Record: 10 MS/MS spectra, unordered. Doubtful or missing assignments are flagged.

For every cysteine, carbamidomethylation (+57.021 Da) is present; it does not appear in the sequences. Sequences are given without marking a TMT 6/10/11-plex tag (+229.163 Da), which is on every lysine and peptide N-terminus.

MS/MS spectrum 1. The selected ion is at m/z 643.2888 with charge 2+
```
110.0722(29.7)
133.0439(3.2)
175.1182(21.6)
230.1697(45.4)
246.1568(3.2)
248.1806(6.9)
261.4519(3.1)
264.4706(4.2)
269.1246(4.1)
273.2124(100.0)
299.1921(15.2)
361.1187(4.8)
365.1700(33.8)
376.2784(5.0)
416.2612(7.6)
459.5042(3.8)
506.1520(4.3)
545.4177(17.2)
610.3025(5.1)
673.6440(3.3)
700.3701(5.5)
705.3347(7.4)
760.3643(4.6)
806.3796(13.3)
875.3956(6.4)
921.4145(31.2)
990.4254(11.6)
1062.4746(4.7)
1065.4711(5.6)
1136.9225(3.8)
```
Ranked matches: none found

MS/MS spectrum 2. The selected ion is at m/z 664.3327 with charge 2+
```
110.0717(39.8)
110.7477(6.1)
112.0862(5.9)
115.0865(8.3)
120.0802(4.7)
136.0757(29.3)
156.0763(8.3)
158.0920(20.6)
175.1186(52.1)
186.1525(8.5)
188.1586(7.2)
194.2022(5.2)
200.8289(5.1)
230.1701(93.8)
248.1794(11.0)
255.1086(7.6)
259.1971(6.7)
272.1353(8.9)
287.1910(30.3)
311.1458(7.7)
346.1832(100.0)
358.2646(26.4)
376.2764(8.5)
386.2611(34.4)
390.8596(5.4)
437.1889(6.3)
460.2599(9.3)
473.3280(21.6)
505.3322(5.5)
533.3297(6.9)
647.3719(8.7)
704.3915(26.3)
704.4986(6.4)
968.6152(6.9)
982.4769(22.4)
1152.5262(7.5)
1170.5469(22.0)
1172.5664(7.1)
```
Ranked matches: no reliable match

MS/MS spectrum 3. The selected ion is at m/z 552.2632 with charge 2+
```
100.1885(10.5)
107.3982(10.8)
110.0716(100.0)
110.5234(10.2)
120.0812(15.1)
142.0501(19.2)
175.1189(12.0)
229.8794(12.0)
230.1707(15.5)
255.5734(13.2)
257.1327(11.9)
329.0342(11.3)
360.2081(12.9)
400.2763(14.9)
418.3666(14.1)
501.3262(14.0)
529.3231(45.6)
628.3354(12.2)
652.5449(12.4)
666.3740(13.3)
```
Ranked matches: unassigned

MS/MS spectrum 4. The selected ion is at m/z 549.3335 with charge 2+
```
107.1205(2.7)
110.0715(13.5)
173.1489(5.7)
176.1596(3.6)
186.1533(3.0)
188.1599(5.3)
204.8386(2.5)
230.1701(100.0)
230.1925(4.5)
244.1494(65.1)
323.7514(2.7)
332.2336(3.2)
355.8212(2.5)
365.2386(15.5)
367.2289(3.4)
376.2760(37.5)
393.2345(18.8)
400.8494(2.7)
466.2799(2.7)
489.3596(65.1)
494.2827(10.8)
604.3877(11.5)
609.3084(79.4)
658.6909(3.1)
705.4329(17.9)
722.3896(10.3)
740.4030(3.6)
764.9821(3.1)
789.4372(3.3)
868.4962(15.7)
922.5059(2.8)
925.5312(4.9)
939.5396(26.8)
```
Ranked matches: no reliable match

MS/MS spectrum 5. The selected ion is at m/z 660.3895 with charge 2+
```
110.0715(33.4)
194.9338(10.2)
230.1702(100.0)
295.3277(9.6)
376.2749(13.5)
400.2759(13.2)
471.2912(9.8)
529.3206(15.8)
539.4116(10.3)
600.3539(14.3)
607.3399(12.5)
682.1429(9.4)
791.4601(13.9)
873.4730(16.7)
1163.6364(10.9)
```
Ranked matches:
1) GLEAICAK [strong]
Peak labels:
376.2749  y1
607.3399  y3
791.4601  y5
400.2759  b2
529.3206  b3
600.3539  b4
873.4730  b6
230.1702  cleaved tag

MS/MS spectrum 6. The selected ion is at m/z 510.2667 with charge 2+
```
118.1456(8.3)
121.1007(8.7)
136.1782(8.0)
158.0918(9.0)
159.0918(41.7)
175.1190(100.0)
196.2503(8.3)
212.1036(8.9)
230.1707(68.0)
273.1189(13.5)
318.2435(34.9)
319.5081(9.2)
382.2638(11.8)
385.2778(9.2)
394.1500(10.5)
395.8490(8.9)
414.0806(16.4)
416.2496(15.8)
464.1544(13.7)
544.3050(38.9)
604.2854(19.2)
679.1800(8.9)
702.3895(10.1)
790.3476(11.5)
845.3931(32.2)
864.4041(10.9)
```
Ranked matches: no confident match

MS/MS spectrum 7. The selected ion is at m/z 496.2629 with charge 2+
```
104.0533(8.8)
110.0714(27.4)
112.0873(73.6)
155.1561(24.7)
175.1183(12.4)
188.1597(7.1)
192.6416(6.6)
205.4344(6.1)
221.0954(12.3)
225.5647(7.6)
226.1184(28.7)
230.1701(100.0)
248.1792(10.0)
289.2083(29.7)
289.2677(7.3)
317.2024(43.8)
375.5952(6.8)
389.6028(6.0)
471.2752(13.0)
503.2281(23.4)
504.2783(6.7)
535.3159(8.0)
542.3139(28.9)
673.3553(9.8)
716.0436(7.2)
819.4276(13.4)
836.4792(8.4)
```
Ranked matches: no reliable match

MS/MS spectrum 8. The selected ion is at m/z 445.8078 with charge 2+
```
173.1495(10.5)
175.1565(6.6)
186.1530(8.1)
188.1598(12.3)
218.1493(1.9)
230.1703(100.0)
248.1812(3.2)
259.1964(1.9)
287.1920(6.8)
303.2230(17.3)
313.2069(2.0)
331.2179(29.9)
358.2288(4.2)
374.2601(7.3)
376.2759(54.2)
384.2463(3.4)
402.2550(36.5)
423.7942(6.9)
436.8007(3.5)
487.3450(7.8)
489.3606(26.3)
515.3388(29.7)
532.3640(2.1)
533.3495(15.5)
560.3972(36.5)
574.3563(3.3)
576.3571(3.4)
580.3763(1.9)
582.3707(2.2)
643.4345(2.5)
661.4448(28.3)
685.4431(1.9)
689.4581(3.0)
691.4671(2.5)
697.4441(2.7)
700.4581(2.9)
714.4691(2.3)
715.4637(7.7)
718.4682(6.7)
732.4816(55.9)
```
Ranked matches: no peptide assigned

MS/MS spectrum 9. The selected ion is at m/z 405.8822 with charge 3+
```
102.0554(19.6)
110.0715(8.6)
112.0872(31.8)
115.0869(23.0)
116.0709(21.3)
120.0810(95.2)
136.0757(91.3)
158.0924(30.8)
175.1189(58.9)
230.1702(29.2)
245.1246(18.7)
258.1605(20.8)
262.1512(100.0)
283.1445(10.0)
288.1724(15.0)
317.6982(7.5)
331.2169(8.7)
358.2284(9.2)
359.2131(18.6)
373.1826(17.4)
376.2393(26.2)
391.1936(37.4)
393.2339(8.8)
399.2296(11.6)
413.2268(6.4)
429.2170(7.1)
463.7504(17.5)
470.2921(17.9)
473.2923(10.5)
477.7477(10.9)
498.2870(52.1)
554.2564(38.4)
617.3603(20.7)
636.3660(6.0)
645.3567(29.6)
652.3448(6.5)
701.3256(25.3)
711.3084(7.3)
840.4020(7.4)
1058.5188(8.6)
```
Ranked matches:
1) ERFYESR [strong]
Peak labels:
175.1189  y1
262.1512  y2
391.1936  y3
554.2564  y4
701.3256  y5
429.2170  y6^2
359.2131  b1
258.1605  b2^2
413.2268  b4^2
477.7477  b5^2
158.0924  y1-17
245.1246  y2-17
373.1826  y3-18
840.4020  y6-17
498.2870  b2-17
645.3567  b3-17
331.2169  a1
102.0554  Imm-E
112.0872  Imm-R-17
120.0810  Imm-F
136.0757  Imm-Y
230.1702  cleaved tag

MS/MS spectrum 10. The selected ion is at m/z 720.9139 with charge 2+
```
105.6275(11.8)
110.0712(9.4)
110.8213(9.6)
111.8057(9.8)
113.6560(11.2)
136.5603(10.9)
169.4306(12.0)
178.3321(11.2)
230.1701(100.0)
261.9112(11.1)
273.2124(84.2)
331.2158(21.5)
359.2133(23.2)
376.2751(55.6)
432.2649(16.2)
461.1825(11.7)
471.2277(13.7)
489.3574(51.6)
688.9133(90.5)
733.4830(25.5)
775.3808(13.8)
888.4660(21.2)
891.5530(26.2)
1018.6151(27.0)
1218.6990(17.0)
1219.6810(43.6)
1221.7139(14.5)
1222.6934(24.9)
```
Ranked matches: no reliable match

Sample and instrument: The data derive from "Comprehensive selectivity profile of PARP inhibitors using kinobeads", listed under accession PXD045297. The sample was prepared from Homo sapiens. Kinobeads competition pull-down with PARP inhibitors (olaparib, talazoparib, niraparib) in a lysate mix of human cell lines and placenta, in a 9-point dose-response with TMT quantification. The aim is to find kinase off-targets of each inhibitor. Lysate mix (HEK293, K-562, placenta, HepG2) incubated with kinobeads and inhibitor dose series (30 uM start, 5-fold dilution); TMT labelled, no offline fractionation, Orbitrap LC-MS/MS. Cleavage enzyme: trypsin.